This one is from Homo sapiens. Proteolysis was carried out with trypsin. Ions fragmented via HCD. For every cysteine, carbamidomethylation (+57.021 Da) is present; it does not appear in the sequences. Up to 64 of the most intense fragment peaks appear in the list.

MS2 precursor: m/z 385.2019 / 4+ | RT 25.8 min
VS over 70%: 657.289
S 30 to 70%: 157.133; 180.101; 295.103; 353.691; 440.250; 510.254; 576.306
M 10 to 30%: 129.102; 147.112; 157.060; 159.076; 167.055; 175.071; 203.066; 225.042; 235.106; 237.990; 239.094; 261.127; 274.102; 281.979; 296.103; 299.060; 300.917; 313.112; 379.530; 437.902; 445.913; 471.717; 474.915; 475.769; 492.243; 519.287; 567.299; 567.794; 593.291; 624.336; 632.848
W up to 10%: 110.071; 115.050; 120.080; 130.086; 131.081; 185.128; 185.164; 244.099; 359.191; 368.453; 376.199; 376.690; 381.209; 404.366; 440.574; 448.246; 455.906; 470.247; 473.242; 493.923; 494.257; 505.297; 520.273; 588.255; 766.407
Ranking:
- SDALNSAIDKM[+15.9949]TKK, almost certain
Elemental formula: C63H112N18O24S; Error: -2.1 ppm; Matched intensity: 32%; Backbone bonds with an ion: 8 of 13
Annotation: {"576.31": "y10 2+", "440.25": "y7 2+", "567.79": "y10-NH3 2+", "203.07": "b2", "129.10": "y1-H2O", "519.29": "y9 2+", "274.10": "b3", "632.85": "y11 2+", "175.07": "a2", "147.11": "y1", "475.77": "y8 2+", "624.34": "y11-NH3 2+", "567.30": "y10-H2O 2+", "445.91": "y12 3+", "588.26": "b6", "130.09": "y1-NH3", "766.41": "y6"}